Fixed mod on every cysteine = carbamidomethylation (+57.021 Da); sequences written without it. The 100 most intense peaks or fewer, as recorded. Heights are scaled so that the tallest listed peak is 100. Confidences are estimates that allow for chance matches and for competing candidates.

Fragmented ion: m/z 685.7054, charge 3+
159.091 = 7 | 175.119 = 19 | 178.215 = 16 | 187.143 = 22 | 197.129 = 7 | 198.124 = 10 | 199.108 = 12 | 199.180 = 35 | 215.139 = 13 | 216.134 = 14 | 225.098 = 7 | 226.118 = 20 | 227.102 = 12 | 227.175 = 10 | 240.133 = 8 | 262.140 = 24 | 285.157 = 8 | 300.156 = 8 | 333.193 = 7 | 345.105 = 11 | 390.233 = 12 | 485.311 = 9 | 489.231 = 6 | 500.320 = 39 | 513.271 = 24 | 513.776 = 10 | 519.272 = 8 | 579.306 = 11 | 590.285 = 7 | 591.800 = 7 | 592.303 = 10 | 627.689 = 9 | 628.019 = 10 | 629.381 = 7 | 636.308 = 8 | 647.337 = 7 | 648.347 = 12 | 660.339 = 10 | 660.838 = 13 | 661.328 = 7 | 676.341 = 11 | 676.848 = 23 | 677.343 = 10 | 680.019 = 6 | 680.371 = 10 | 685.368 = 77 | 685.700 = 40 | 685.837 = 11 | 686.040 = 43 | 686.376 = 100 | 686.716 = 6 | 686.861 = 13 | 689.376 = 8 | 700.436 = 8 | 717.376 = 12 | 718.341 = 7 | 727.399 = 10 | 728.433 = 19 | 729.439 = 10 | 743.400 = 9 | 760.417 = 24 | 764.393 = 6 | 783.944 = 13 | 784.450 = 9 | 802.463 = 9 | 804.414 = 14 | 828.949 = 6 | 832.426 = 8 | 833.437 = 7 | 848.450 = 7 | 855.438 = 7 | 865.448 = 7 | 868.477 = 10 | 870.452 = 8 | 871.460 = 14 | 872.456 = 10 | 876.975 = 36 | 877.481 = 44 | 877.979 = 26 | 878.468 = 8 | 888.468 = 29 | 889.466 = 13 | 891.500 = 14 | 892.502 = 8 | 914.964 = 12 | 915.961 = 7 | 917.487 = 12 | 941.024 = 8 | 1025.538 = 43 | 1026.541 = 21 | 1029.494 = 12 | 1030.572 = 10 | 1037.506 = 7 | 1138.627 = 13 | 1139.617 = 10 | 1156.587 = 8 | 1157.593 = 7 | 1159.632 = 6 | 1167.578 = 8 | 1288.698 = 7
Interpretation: SSKGELTTLIHQLQEKDK [99%]
Modifications: none
Chemical formula: C88H151N25O31
Share of listed intensity explained: 36%
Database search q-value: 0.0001
Protein match: Kinectin (KTN1, Q86UP2)
Neutral mass: 2054.094 Da
Interpreted peaks:
262.14 → y_2
285.16 → b_3-H2O
300.16 → int GEL
390.23 → y_3
489.23 → b_5
513.27 → y_8²⁺
513.78 → y_8²⁺ 13C
519.27 → y_4
627.69 → y_16³⁺
628.02 → y_16³⁺ 13C
647.34 → y_5
648.35 → b_12²⁺
680.02 → precursor-NH3³⁺
727.40 → y_12²⁺
743.40 → y_6-NH3
760.42 → y_6
783.94 → y_13²⁺
784.45 → y_13²⁺ 13C
804.41 → b_8
848.45 → y_14²⁺
868.48 → y_15-NH3²⁺
870.45 → y_7-H2O
871.46 → y_7-NH3
872.46 → y_7-NH3 13C
876.98 → y_15²⁺
877.48 → y_15²⁺ 13C
877.98 → y_15²⁺ 13C2
888.47 → y_7
889.47 → y_7 13C
917.49 → b_9
941.02 → y_16²⁺
1025.54 → y_8
1026.54 → y_8 13C
1030.57 → b_10
1138.63 → y_9

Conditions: The biological material was derived from Homo sapiens. Experimental condition: material: retinal pigment epithelium, organelle-enriched fraction; clinical group: no AMD (Minnesota Grading System stage 1). Proteolysis was carried out with trypsin. Instrument = Orbitrap Fusion Lumos.